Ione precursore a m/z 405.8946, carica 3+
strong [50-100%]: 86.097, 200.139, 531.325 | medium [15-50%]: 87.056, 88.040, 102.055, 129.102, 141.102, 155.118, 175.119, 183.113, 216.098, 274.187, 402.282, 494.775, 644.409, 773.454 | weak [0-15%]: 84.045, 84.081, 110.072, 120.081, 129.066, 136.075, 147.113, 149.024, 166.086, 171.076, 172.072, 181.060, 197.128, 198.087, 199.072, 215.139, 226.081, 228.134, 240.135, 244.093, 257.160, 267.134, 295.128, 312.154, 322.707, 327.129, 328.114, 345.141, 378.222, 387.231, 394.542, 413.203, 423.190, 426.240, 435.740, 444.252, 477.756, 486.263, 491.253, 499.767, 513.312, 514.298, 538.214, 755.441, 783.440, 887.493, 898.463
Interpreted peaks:
175.119	y1 +R
274.187	y2 +V
402.282	y3 +K
531.325	y4 +E
644.409	y5 +I
322.707	y5^2
773.454	y6 +E
387.231	y6^2
887.493	y7 +N
444.252	y7^2
494.775	y8^2 +T
228.134	b2 +NI
257.160	y2-17
513.312	y4-18
514.298	y4-17
755.441	y6-18
378.222	y6-18^2
435.740	y7-17^2
486.263	y8-17^2
312.154	b3-17
87.056	a1
200.139	a2
197.128	IT-18 internal
198.087	TN-18 internal
215.139	IT internal
216.098	TN internal
226.081	NE-18 internal
244.093	NE internal
327.129	TNE-18 internal
345.141	TNE internal
84.045	imm E-18
84.081	imm K-17
86.097	imm L/I
102.055	imm E
Top hit: NITNEIEKVR
Reliability: high
Molecular formula: C51H90N16O18; Monoisotopic mass: 1214.6619 Da; Explained intensity: 71%; Backbone bonds with an ion: 8 of 9; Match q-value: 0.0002; From protein: Transglutaminase-like domain-containing protein (DPMN_165243, A0A9D4EVQ6); Position in protein: 674-683; Neutral mass: 1214.662 Da; Order not shown by the fragments: N1-I2

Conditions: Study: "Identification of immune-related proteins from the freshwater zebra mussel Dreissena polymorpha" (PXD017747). The biological source of the sample is Dreissena polymorpha. Digestion of the proteins employed trypsin. The measurements were made on Q Exactive HF.